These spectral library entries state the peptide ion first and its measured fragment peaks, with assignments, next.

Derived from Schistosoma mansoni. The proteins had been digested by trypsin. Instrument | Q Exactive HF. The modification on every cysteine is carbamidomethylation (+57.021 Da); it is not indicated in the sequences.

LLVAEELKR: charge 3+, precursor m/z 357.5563
- 80.592 (3)
- 80.594 (4)
- 80.598 (2)
- 84.045 (3) immonium E-H2O
- 84.081 (11) immonium K-NH3
- 86.097 (100) immonium L/I
- 91.057 (12)
- 93.054 (2)
- 99.729 (2)
- 102.055 (5) immonium E
- 110.072 (2)
- 116.071 (2)
- 120.081 (38)
- 130.086 (3)
- 136.075 (6)
- 143.118 (7) internal VA-CO
- 144.065 (2)
- 147.113 (5)
- 171.112 (7) internal VA
- 173.092 (2) internal AE-CO
- 175.118 (16) y1
- 185.165 (10) internal LV-CO
- 199.180 (17) a2
- 201.087 (3) internal AE
- 201.123 (25)
- 213.159 (2) internal LV
- 221.128 (8)
- 227.175 (3) b2
- 229.118 (3)
- 233.164 (3)
- 257.196 (11)
- 279.134 (2)
- 285.010 (7)
- 287.006 (22)
- 294.180 (2)
- 303.215 (3) y2
- 315.176 (3)
- 322.186 (4)
- 329.144 (2)
- 331.152 (2)
- 338.181 (22)
- 373.212 (2) y6 2+
- 375.076 (2)
- 401.202 (2)
- 401.231 (2)
- 401.266 (2)
- 401.305 (4)
- 401.352 (2)
- 405.224 (4)
- 412.206 (2)
- 416.297 (4) y3
- 453.210 (8)
- 466.240 (12)
- 482.779 (2)
- 508.724 (2)
- 545.339 (13) y4
- 552.295 (3)
- 566.292 (3)
- 613.304 (3)
- 669.440 (3)
- 674.382 (21) y5
- 745.418 (47) y6
- 800.629 (3)
- 955.258 (3)
Reliability: firm

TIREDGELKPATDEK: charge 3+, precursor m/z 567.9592
- 129.100 (87)
- 130.086 (8) y1-NH3
- 141.102 (6) internal PA-CO
- 147.112 (10) y1
- 169.097 (11) internal PA
- 187.071 (1) internal GE
- 187.144 (5) a2
- 195.113 (1)
- 198.405 (5)
- 198.417 (1)
- 217.082 (2) internal TD
- 240.134 (5)
- 242.186 (4) internal LK
- 252.134 (1) internal PAT-H2O
- 258.144 (25) y2-H2O
- 270.145 (6) internal PAT
- 276.155 (20) y2
- 313.498 (1)
- 330.665 (1) y6 2+
- 346.124 (2) internal TDE
- 367.162 (5)
- 373.170 (1) y3-H2O
- 385.171 (25) internal PATD
- 391.181 (4) y3
- 395.143 (1)
- 395.189 (3)
- 395.220 (3)
- 448.207 (1)
- 478.192 (1)
- 486.220 (4)
- 492.229 (10) y4
- 500.279 (1) b4
- 513.267 (1) b9-NH3 2+
- 514.214 (10) internal PATDE
- 532.225 (2)
- 545.257 (1) y5-H2O
- 563.267 (11) y5
- 570.213 (2)
- 587.240 (2)
- 615.308 (28) b5
- 624.296 (2)
- 642.309 (8) y6-H2O
- 646.338 (1)
- 660.318 (91) y6
- 672.329 (8) b6
- 718.380 (2)
- 757.347 (3)
- 773.377 (21) a7
- 784.357 (2)
- 788.415 (4) y7
- 801.371 (100) b7
- 814.629 (1)
- 868.459 (2)
- 886.461 (40) a8
- 896.444 (2) b8-H2O
- 914.454 (50) b8
- 931.483 (21)
- 934.473 (1)
- 998.520 (2)
- 1021.518 (2)
- 1042.550 (52) b9
- 1580.602 (7)
- 1580.884 (10)
- 1581.068 (3)
Reliability: firm